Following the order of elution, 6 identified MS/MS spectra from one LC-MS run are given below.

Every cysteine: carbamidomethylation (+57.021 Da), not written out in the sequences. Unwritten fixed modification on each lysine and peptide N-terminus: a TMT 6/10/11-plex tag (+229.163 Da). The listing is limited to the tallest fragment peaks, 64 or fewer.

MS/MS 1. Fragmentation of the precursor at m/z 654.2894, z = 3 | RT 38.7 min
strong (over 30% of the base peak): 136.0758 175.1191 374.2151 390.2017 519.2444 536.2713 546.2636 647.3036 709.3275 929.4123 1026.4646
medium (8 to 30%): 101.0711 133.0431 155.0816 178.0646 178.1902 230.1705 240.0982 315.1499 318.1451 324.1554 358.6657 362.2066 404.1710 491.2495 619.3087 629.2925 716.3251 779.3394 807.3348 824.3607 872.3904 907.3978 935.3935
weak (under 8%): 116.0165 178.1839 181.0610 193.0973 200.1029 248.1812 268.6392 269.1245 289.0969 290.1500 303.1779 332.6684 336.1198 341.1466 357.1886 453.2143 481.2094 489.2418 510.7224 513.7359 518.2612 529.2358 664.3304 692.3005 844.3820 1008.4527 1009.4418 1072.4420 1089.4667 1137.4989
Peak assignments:
| m/z | ion |
|---|---|
| 1026.46 | y9 |
| 647.30 | b3 |
| 519.24 | b2 |
| 374.22 | y3 |
| 709.33 | y6 |
| 136.08 | Imm-Y |
| 390.20 | b1 |
| 929.41 | y8 |
| 546.26 | y5 |
| 175.12 | y1 |
| 935.39 | b5 |
| 779.34 | a4 |
| 807.33 | b4 |
| 133.04 | Imm-C(cam) |
| 872.39 | y7 |
| 155.08 | internal PG |
| 619.31 | a3 |
| 318.15 | internal PGY |
| 907.40 | a5 |
| 230.17 | tag ion |
| 101.07 | Imm-Q |
| 491.25 | a2 |
| 629.29 | b3-H2O |
| 362.21 | a1 |
| 1089.47 | b7 |
| 289.10 | internal QC |
| 336.12 | internal YGD |
| 357.19 | y3-NH3 |
| 1072.44 | b7-NH3 |
| 1008.45 | y9-H2O |
| 1137.50 | y10-NH3 |
| 1009.44 | y9-NH3 |
| 481.21 | internal PGYY |
| 200.10 | internal AQ |
| 303.18 | y2 |
| 489.24 | y4 |
| 692.30 | y6-NH3 |
| 529.24 | y5-NH3 |
| 513.74 | y9²⁺ |
Likeliest peptide: CEQCQPGYYGDAQR
How sure: 99%

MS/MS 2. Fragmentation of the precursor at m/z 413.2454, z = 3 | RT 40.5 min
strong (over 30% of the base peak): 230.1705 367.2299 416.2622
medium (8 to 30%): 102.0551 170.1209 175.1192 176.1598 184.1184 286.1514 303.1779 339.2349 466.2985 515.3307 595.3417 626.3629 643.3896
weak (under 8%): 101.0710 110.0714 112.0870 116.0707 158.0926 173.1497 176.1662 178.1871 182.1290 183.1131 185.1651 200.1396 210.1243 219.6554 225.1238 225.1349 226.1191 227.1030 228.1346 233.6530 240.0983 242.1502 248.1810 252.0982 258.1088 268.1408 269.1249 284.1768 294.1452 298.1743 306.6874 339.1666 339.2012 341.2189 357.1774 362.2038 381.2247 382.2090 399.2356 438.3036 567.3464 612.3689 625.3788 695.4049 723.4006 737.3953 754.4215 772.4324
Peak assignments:
| m/z | ion |
|---|---|
| 367.23 | b1 |
| 230.17 | tag ion |
| 416.26 | y3 |
| 175.12 | y1 |
| 339.23 | a1 |
| 466.30 | b2 |
| 595.34 | b3 |
| 515.33 | y4 |
| 286.15 | y2-NH3 |
| 626.36 | y5-NH3 |
| 303.18 | y2 |
| 643.39 | y5 |
| 184.12 | b1²⁺ |
| 102.06 | Imm-E |
| 298.17 | b3²⁺ |
| 101.07 | Imm-Q |
| 242.15 | internal LQ |
| 110.07 | Imm-H |
| 158.09 | y1-NH3 |
| 723.40 | b4 |
| 438.30 | a2 |
| 399.24 | y3-NH3 |
| 772.43 | y6 |
| 240.10 | internal EQ-H2O |
| 567.35 | a3 |
| 362.20 | b4²⁺ |
| 200.14 | internal QV-CO |
| 754.42 | y6-H2O |
| 339.17 | internal VEQ-H2O |
| 258.11 | internal EQ |
| 112.09 | Imm-R-NH3 |
| 233.65 | b2²⁺ |
| 357.18 | internal VEQ |
| 341.22 | internal QVL |
| 228.13 | internal QV |
| 695.40 | a4 |
Likeliest peptide: HVEQVLQR
How sure: 99%

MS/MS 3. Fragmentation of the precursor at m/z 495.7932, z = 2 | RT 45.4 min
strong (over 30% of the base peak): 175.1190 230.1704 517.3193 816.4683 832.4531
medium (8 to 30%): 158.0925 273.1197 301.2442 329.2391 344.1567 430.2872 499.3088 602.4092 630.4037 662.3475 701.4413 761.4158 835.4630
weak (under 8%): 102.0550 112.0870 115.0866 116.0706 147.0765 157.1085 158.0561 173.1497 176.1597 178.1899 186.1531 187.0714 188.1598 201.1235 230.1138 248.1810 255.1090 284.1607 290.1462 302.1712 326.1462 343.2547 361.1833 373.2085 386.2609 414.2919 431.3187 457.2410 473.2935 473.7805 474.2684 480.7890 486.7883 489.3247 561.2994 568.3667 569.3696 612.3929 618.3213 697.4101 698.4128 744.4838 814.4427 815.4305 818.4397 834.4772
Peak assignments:
| m/z | ion |
|---|---|
| 175.12 | y1 |
| 517.32 | b3 |
| 230.17 | tag ion |
| 816.47 | b6 |
| 630.40 | b4 |
| 662.35 | y6 |
| 329.24 | b1 |
| 301.24 | a1 |
| 158.09 | y1-NH3 |
| 701.44 | b5 |
| 273.12 | y2-NH3 |
| 344.16 | y3-NH3 |
| 602.41 | a4 |
| 430.29 | b2 |
| 499.31 | b3-H2O |
| 486.79 | p-H2O²⁺ |
| 561.30 | y5 |
| 612.39 | b4-H2O |
| 112.09 | Imm-R-NH3 |
| 284.16 | internal TSI-H2O |
| 489.32 | a3 |
| 187.07 | internal AD |
| 361.18 | y3 |
| 290.15 | y2 |
| 474.27 | y4 |
| 457.24 | y4-NH3 |
| 373.21 | internal TSIA |
| 157.11 | y1-H2O |
| 302.17 | internal TSI |
| 201.12 | internal SI |
Likeliest peptide: VTSIADR
How sure: 99%

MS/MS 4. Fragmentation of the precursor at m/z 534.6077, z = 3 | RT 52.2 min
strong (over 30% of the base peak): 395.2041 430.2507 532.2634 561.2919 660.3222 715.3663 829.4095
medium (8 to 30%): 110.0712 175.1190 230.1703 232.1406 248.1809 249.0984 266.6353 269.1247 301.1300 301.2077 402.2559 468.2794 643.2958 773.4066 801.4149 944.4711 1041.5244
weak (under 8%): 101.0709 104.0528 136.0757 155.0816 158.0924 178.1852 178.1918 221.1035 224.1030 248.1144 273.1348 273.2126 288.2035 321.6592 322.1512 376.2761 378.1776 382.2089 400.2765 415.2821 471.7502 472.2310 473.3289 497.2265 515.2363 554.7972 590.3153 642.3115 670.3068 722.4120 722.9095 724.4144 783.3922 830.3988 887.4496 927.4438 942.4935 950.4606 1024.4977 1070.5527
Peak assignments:
| m/z | ion |
|---|---|
| 561.29 | b3 |
| 430.25 | b2 |
| 532.26 | y4 |
| 829.41 | b6 |
| 395.20 | y3 |
| 715.37 | b5 |
| 660.32 | y5 |
| 110.07 | Imm-H |
| 175.12 | y1 |
| 643.30 | y5-NH3 |
| 266.64 | y4²⁺ |
| 232.14 | y2 |
| 269.12 | internal PGN |
| 230.17 | tag ion |
| 801.41 | a6 |
| 301.21 | b1 |
| 773.41 | y6 |
| 1041.52 | y9 |
| 402.26 | a2 |
| 944.47 | y8 |
| 301.13 | internal HY |
| 515.24 | y4-NH3 |
| 942.49 | b7 |
| 104.05 | Imm-M |
| 1070.55 | b8 |
| 273.13 | internal HY-CO |
| 887.45 | y7 |
| 155.08 | internal PG |
| 378.18 | y3-NH3 |
| 158.09 | y1-NH3 |
| 322.15 | y5-NH3²⁺ |
| 382.21 | internal PGNL |
| 136.08 | Imm-Y |
| 927.44 | y8-NH3 |
| 1024.50 | y9-NH3 |
| 101.07 | Imm-Q |
| 273.21 | a1 |
Likeliest peptide: AEMPGNLQHYGR
How sure: 99%

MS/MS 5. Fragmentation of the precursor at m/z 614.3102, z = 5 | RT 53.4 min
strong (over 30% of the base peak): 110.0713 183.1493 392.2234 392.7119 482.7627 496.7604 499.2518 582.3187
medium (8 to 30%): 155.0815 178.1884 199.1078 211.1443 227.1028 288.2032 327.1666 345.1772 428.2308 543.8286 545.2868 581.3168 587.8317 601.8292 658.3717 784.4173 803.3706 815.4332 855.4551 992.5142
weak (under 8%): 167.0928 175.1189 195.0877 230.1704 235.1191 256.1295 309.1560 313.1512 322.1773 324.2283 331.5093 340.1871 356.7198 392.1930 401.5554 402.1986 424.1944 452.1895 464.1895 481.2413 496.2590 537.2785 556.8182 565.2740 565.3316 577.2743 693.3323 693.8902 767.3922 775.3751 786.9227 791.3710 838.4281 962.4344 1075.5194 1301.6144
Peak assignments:
| m/z | ion |
|---|---|
| 496.76 | b7²⁺ |
| 110.07 | Imm-H |
| 392.71 | b5²⁺ |
| 499.25 | y6 |
| 183.15 | internal PI-CO |
| 428.23 | b6²⁺ |
| 784.42 | b5 |
| 345.18 | y4 |
| 601.83 | b9²⁺ |
| 855.46 | b6 |
| 227.10 | internal PE |
| 545.29 | b8²⁺ |
| 815.43 | b14²⁺ |
| 658.37 | b10²⁺ |
| 327.17 | y4-H2O |
| 211.14 | internal PI |
| 992.51 | b7 |
| 199.11 | internal PE-CO |
| 155.08 | internal GP |
| 322.18 | internal PEL-H2O |
| 1301.61 | y14 |
| 693.89 | b11²⁺ |
| 786.92 | b13²⁺ |
| 167.09 | internal GH-CO |
| 331.51 | b7³⁺ |
| 402.20 | y5 |
| 481.24 | y6-H2O |
| 235.12 | internal HP |
| 309.16 | internal PGPG |
| 962.43 | y11 |
| 195.09 | internal GH |
| 767.39 | b5-NH3 |
| 230.17 | tag ion |
| 838.43 | b6-NH3 |
| 401.56 | b9³⁺ |
| 1075.52 | y12 |
| 340.19 | internal PEL |
| 256.13 | internal PGT |
| 313.15 | internal GPGT |
| 324.23 | internal PIL |
| 693.33 | y8 |
Likeliest peptide: REGPDAHPILAADGHPELGPDGHPGPGTA
How sure: 99%

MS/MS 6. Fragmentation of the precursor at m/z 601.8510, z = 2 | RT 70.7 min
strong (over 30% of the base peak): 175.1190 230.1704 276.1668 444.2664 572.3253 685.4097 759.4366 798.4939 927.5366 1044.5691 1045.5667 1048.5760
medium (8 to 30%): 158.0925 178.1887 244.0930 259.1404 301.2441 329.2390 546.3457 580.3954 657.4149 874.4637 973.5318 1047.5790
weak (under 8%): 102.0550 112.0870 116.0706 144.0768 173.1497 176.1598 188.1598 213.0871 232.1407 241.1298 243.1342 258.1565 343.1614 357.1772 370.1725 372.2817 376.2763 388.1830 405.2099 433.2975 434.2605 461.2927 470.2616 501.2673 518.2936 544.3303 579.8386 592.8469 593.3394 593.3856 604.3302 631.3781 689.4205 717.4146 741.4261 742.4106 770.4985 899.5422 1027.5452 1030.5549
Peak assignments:
| m/z | ion |
|---|---|
| 276.17 | y2 |
| 572.33 | b3 |
| 685.41 | b4 |
| 444.27 | b2 |
| 230.17 | tag ion |
| 759.44 | y6 |
| 175.12 | y1 |
| 798.49 | b5 |
| 927.54 | b6 |
| 874.46 | y7 |
| 259.14 | y2-NH3 |
| 657.41 | a4 |
| 301.24 | a1 |
| 329.24 | b1 |
| 158.09 | y1-NH3 |
| 244.09 | internal DQ |
| 544.33 | a3 |
| 357.18 | internal DQI |
| 592.85 | p-H2O²⁺ |
| 742.41 | y6-NH3 |
| 518.29 | y4 |
| 741.43 | y6-H2O |
| 899.54 | a6 |
| 631.38 | y5 |
| 770.50 | a5 |
| 243.13 | internal LE |
| 405.21 | y3 |
| 112.09 | Imm-R-NH3 |
| 501.27 | y4-NH3 |
| 593.34 | p-NH3²⁺ |
| 258.16 | y2-H2O |
| 388.18 | y3-NH3 |
| 470.26 | internal DQIL |
| 102.06 | Imm-E |
Likeliest peptide: VDQILETR
How sure: 99%

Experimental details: Sample origin: Homo sapiens. The study examines how exposure to conventional glucose-based peritoneal dialysis fluid changes the proteome of peritoneal vascular endothelium. Omental arterioles were micro-dissected from biopsies of children on peritoneal dialysis and of age-matched controls with normal renal function, then compared by TMT multiplexed proteomics; a parallel in vitro endothelial cell model tested dialysis fluid with and without alanyl-glutamine. Proteins were proteolysed with trypsin. Recorded with HCD fragmentation (instrument: Q Exactive).